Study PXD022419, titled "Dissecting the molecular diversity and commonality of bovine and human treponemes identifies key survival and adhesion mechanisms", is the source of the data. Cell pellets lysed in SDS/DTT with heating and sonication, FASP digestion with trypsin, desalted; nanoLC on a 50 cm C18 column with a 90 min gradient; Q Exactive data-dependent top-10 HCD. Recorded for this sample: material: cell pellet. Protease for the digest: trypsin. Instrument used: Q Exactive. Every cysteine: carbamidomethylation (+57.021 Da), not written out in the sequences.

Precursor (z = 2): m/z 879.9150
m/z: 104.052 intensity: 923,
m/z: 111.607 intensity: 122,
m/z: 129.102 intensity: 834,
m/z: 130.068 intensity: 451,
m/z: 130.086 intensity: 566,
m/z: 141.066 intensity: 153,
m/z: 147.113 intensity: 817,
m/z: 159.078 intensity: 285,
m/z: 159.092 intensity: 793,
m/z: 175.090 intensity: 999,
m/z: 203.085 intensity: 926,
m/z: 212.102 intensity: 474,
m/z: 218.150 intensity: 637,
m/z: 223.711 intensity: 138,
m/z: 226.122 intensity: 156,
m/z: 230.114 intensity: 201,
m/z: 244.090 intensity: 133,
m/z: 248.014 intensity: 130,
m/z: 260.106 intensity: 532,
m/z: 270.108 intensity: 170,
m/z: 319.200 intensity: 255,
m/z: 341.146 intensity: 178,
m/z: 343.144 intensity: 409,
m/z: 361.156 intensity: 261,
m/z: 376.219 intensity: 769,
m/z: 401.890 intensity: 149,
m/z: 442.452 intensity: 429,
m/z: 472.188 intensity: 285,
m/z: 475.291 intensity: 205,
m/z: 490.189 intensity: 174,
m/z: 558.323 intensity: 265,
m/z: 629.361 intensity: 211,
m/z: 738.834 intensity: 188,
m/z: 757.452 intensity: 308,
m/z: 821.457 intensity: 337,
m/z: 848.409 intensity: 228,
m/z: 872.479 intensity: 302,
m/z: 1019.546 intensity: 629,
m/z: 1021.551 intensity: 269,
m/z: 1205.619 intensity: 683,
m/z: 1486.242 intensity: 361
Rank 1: MAGTEWFDKAM(+15.99)VGTAK, 99%
Chemical formula: C77H119N19O24S2
Mass error: +2.1 ppm
Share of listed intensity explained: 77%
Protein: Multiple sugar transport system substrate-binding protein (HMPREF9195_01391, A0AA87NRL8)
Position in protein: 213-228
Identified fragments:
- y1, 147.113
- y2, 218.150
- y3, 319.200
- y4, 376.219
- y5, 475.291
- y8, 821.457
- b2, 203.085
- b3, 260.106
- b4, 361.156
- b5, 490.189
- y1-H2O, 129.102
- y1-NH3, 130.086
- y6-CH4SO, 558.323
- y7-CH4SO, 629.361
- y8-CH4SO, 757.452
- y9-CH4SO, 872.479
- y10-CH4SO, 1019.546
- b4-H2O, 343.144
- b5-H2O, 472.188
- a2, 175.090
- internal GT-H2O, 141.066
- internal GT, 159.078
- internal AGT-H2O, 212.102
- internal AGT, 230.114
- M immonium, 104.052
- W immonium, 159.092